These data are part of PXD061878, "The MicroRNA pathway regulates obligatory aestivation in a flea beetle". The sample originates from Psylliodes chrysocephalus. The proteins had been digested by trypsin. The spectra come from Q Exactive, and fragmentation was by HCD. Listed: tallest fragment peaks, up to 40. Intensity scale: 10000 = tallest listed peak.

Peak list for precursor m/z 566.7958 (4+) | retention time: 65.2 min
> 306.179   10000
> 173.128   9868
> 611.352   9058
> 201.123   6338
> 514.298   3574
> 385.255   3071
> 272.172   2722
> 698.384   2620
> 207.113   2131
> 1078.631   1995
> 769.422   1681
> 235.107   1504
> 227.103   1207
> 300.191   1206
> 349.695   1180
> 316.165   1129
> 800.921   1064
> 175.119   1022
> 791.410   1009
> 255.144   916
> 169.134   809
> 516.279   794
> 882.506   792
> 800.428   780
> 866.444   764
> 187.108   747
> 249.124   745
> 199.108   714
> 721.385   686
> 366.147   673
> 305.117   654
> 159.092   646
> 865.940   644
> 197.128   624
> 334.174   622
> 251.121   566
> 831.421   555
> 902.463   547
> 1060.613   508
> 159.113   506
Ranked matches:
* SLVSFMYDDKPVLASPEIPR: 0.99
PTMs: none; Chemical formula: C103H162N24O31S; Theoretical neutral mass: 2263.1559 Da; Error: -0.8 ppm; Share of listed intensity explained: 93%; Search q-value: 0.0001; Source protein: Uncharacterized protein (PSYICH_LOCUS6820, A0A9P0GC37); Protein positions: 127-146; Taxon: Psylliodes chrysocephalus; Observed mass: 2263.154 Da; Residues whose order the peaks leave open: S1-L2, S4-F5, Y7-K10, P11-V12
What each peak is: 175.119 y1, 272.172 y2, 385.255 y3, 514.298 y4, 611.352 y5, 306.179 y5++, 698.384 y6, 349.695 y6++, 769.422 y7, 882.506 y8, 1078.631 y10, 800.428 y14++, 865.940 y15++, 201.123 b2, 300.191 b3, 255.144 y2-NH3, 1060.613 y10-H2O, 791.410 y14-H2O++, 516.279 b5-H2O, 173.128 a2, 159.113 internal-VS-CO, 169.134 internal-PV-CO, 187.108 internal-VS, 197.128 internal-PV, 199.108 internal-PE-CO, 207.113 internal-SF-CO, 227.103 internal-PE, 235.107 internal-SF, 316.165 internal-VSF-H2O, 334.174 internal-VSF, 366.147 internal-SFM, 866.444 y15++ iso1